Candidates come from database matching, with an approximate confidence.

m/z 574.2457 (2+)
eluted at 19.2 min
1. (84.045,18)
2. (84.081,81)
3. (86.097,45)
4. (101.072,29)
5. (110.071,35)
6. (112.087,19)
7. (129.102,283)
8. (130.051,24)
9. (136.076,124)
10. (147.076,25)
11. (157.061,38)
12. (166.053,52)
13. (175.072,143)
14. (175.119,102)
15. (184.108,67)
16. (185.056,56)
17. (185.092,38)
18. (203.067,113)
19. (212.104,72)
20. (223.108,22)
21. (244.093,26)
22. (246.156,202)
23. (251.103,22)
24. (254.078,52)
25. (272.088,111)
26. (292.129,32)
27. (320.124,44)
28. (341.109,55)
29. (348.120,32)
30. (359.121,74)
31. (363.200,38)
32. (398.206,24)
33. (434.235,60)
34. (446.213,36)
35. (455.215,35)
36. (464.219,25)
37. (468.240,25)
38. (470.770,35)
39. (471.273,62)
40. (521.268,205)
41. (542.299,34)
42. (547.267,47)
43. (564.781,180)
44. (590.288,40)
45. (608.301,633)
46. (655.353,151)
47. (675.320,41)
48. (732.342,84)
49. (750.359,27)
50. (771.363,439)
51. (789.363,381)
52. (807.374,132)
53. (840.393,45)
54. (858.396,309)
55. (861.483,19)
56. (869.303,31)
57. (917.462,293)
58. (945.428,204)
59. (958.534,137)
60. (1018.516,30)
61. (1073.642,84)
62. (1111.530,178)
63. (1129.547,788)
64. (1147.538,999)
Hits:
  DSSSYSSASTR	0.99
Mods: none; Chemical formula: C44H70N14O22; Calculated mass: 1146.4789 Da; Explained intensity: 34%; Protein match: Golgin subfamily A member 3 (GOLGA3, Q08378); Position in protein: 316-326; Taxon: Homo sapiens; Neutral mass: 1146.477 Da; Order taken from the database: D1-S2, S9-T10
Ions assigned: imm. R-NH3 = 112.087, imm. Y = 136.076, a2 = 175.072, y1 = 175.119, b2-H2O = 185.056, b2 = 203.067, b3-H2O = 272.088, b4-H2O = 359.121, y3 = 363.200, y4 = 434.235, y5 = 521.268, y6-H2O = 590.288, y6 = 608.301, y7 = 771.363, y8-H2O = 840.393, y8 = 858.396, y9 = 945.428

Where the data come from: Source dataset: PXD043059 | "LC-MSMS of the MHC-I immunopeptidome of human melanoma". The sample originates from Homo sapiens. Conditions of this sample: extract: MHC class I immunoprecipitated peptides. The peptides were measured without protease digestion. The instrument used was orbitrap.